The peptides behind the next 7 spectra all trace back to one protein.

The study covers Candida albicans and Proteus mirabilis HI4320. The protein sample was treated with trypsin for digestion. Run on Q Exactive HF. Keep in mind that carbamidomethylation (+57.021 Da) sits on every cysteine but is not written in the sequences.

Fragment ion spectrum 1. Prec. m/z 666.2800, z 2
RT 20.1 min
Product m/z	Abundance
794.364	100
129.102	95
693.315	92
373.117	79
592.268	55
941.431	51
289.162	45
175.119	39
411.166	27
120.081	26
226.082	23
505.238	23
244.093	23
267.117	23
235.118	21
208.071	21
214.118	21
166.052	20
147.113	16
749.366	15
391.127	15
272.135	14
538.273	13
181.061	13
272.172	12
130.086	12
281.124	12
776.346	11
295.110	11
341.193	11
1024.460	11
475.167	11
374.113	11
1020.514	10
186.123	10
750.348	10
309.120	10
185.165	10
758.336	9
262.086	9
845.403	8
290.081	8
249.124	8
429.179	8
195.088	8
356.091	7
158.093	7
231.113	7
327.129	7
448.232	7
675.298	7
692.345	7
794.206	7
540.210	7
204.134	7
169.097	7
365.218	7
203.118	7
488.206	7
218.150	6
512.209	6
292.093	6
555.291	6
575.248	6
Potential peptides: {"ENM(+15.99)FTTSSENR": "confident"}
Fragment annotation:
120.081	imm. F
158.093	y1-NH3
175.119	y1
226.082	b2-H2O
231.113	FT-H2O internal
244.093	b2
249.124	FT internal
262.086	NM(+15.99) internal
267.117	M(+15.99)F-CO internal
272.135	y2-NH3
289.162	y2
295.110	M(+15.99)F internal
327.129	b3-CH4SO
373.117	b3-H2O
391.127	b3
488.206	y4-NH3
505.238	y4
575.248	b5-CH4SO
592.268	y5
693.315	y6
776.346	y7-H2O
794.364	y7
941.431	y8

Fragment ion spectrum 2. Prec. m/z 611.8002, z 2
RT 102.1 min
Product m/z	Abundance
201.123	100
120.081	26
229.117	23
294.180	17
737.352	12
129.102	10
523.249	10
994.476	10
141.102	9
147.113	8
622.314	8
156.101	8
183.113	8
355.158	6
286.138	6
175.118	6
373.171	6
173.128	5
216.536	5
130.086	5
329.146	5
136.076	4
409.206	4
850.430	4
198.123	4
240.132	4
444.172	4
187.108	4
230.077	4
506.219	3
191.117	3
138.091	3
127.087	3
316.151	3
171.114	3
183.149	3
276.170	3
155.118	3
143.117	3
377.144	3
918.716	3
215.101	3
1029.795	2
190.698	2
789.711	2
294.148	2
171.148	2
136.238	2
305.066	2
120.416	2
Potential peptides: {"DLGSIDVNDFK": "confident"}
Fragment annotation:
120.081	imm. F
129.102	y1-H2O
130.086	y1-NH3
143.117	LG-CO internal
147.113	y1
171.114	LG internal
187.108	DV-CO internal
201.123	a2
215.101	DV internal
229.117	b2
230.077	ND internal
276.170	y2-H2O
286.138	b3
294.180	y2
316.151	SID internal
329.146	DVN internal
355.158	b4-H2O
373.171	b4
377.144	NDF internal
409.206	y3
444.172	DVND internal
506.219	y4-NH3
523.249	y4
622.314	y5
737.352	y6
850.430	y7
994.476	y9

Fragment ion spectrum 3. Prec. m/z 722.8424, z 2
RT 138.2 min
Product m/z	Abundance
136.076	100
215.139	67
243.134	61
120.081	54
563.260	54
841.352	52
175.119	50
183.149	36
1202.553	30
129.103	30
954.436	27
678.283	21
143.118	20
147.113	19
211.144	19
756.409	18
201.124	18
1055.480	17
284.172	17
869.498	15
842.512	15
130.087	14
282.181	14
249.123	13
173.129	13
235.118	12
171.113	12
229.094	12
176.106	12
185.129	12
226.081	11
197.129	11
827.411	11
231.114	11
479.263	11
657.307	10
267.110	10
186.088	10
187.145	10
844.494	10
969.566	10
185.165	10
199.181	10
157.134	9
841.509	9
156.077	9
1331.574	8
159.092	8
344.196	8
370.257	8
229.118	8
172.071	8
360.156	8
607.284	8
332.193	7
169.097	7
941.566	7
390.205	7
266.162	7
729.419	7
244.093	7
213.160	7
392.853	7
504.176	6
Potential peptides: {"IEFTLYDCLDR": "confident"}
Fragment annotation:
120.081	imm. F
136.076	imm. Y
175.119	y1
201.124	LD-CO internal
215.139	a2
229.118	LD internal
231.114	FT-H2O internal
243.134	b2
249.123	FT internal
390.205	b3
504.176	DCLD internal
563.260	y4
678.283	y5
841.352	y6
954.436	y7
1055.480	y8
1202.553	y9

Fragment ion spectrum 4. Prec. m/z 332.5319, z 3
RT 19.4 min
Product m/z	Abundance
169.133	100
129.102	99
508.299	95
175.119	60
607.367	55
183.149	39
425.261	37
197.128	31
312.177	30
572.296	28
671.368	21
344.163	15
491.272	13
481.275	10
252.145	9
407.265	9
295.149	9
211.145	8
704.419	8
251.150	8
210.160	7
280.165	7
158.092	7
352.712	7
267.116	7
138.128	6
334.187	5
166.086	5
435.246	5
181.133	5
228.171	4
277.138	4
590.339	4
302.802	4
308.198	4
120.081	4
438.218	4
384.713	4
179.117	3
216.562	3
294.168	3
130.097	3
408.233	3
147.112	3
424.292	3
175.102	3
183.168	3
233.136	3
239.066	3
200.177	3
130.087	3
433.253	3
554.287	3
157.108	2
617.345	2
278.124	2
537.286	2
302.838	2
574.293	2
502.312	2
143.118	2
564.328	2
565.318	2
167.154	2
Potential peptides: {"KVPVM(+15.99)LHR": "confident"}
Fragment annotation:
157.108	y1-H2O
158.092	y1-NH3
175.119	y1
200.177	a2
210.160	b2-H2O
211.145	b2-NH3
228.171	b2
294.168	y2-H2O
295.149	y2-NH3
308.198	b3-NH3
312.177	y2
344.163	PVM(+15.99) internal
352.712	y6-CH4SO^2+
384.713	y6^2+
407.265	b4-NH3
408.233	y3-NH3
424.292	b4
425.261	y3
508.299	y4-CH4SO
554.287	y4-H2O
572.296	y4
607.367	y5-CH4SO
671.368	y5
704.419	y6-CH4SO

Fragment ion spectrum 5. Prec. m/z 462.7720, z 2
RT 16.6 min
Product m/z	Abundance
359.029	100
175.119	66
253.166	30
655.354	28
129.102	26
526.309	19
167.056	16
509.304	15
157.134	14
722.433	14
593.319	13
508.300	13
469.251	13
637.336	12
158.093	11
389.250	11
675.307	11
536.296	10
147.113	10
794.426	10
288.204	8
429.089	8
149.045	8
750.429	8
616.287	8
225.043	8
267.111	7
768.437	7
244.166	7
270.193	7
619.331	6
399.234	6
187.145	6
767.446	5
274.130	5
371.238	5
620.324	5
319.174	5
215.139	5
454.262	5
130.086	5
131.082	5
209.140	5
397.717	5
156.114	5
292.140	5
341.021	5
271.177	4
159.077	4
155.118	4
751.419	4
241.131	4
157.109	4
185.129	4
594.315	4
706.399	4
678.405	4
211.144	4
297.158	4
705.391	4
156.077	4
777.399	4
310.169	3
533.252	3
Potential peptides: {"IREHTLR": "confident"}
Fragment annotation:
157.109	y1-H2O
158.093	y1-NH3
175.119	y1
187.145	TL-CO internal
215.139	TL internal
253.166	b2-NH3
267.111	EH internal
270.193	b2
271.177	y2-NH3
288.204	y2
310.169	b5-H2O^2+
319.174	b5^2+
371.238	a3
389.250	y3
397.717	y6-NH3^2+
399.234	b3
454.262	precursor-NH3^2+
508.300	y4-H2O
526.309	y4
536.296	b4
619.331	b5-H2O
620.324	b5-NH3
637.336	b5
655.354	y5
722.433	a6
750.429	b6
794.426	y6-NH3

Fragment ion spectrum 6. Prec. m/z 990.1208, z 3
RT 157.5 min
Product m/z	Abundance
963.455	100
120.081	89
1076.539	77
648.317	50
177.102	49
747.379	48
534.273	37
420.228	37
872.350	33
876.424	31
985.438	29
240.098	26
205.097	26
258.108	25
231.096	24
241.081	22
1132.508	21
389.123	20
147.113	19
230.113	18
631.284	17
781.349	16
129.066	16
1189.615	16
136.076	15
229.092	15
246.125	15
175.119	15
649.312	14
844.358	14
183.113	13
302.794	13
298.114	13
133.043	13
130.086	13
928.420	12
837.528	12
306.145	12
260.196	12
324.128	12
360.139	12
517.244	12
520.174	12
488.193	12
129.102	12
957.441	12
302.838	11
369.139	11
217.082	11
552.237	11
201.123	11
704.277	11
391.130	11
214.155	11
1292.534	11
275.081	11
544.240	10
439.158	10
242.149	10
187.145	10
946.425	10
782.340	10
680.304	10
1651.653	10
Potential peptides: {"GFTQDDAHIFCTEEQILSEVNNCIK": "confident"}
Fragment annotation:
120.081	imm. F
129.102	y1-H2O
130.086	y1-NH3
133.043	imm. C(cam)
147.113	y1
177.102	a2
183.113	LS-H2O internal
201.123	LS internal
205.097	b2
214.155	QI-CO internal
217.082	SE internal
229.092	NN internal
230.113	TQ internal
231.096	TE internal
240.098	EQ-H2O internal
242.149	QI internal
258.108	EQ internal
260.196	y2
275.081	NC internal
306.145	b3
324.128	DAH internal
360.139	TEE internal
389.123	NNC internal
391.130	CTE internal
420.228	y3
439.158	DDAH internal
488.193	VNNC internal
517.244	y4-NH3
520.174	CTEE internal
534.273	y4
631.284	y5-NH3
648.317	y5
747.379	y6
844.358	a8
872.350	b8
876.424	y7
946.425	y8-NH3
957.441	a9
963.455	y8
985.438	b9
1076.539	y9
1132.508	b10
1189.615	y10
1292.534	b11
1651.653	b14

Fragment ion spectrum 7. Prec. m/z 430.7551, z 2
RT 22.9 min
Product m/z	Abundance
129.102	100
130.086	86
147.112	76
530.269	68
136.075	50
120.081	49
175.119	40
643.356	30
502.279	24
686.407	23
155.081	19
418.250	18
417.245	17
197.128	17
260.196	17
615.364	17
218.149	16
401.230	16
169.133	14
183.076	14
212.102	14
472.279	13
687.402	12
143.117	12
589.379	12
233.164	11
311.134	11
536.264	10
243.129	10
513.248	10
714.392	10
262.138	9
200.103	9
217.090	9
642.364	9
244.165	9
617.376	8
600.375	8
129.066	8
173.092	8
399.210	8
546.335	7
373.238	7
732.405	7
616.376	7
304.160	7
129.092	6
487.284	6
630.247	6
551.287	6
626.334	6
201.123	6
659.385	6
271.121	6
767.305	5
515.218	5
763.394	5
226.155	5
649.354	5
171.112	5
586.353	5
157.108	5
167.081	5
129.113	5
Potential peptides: {"RMLELAK": "fairly confident"}
Fragment annotation:
129.102	y1-H2O
129.113	a1
130.086	y1-NH3
147.112	y1
201.123	y2-NH3
218.149	y2
271.121	b2-NH3
373.238	a3
401.230	b3
502.279	a4
513.248	b4-NH3
530.269	b4
615.364	a5
626.334	b5-NH3
643.356	b5
714.392	b6

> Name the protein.
Threonine--tRNA ligase (thrS, B4ETK6, Proteus mirabilis).

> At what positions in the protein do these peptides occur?
RMLELAK (123-129), ENMFTTSSENR (315-325), GFTQDDAHIFCTEEQILSEVNNCIK (378-402), IEFTLYDCLDR (466-476), KVPVMLHR (505-512), IREHTLR (582-588), DLGSIDVNDFK (615-625).

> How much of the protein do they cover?
Coverage by residue: 80 of 642 (12%).